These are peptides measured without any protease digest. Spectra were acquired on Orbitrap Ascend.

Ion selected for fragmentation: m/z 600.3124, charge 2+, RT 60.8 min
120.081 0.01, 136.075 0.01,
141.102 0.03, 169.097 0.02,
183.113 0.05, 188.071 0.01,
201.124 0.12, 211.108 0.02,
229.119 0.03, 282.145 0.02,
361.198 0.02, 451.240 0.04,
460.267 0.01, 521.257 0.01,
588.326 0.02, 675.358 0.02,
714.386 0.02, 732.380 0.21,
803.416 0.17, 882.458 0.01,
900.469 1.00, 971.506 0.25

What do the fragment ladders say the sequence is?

The precursor, m/z 600.3124 with charge state 2+, has neutral mass 1198.610 Da.

y ions: C-terminus first, starting mass water plus a proton (19.018):
y2 361.198: +342.180 = perhaps R + W (order unknown)
y3 460.267: +99.069 = V
y4 588.326: +128.059 = Q
y5 675.358: +87.032 = S
y6 732.380: +57.022 = G
y7 803.416: +71.036 = A
y8 900.469: +97.053 = P
y9 971.506: +71.037 = A
Last y -> MH+ (whole peptide): 228.11 = perhaps D + L/I, or E + V, or M + P (order unknown)

Putting the steps together: (228.11 Da)APAGSQV(342.180 Da). This is not a full sequence.

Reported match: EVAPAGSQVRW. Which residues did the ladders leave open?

228.11: EV, 228.111 by calculation
342.180: RW, 342.180 by calculation
Its calculated mass is 1198.609 Da, and the precursor gives 1198.610.

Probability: 99%
Assignments: [(141.10, "internal AP-CO"), (169.10, "internal AP"), (201.12, "a2"), (211.11, "b2-H2O"), (229.12, "b2"), (282.15, "b3-H2O"), (361.20, "y2"), (460.27, "y3"), (588.33, "y4"), (675.36, "y5"), (732.38, "y6"), (803.42, "y7"), (882.46, "y8-H2O"), (900.47, "y8"), (971.51, "y9")]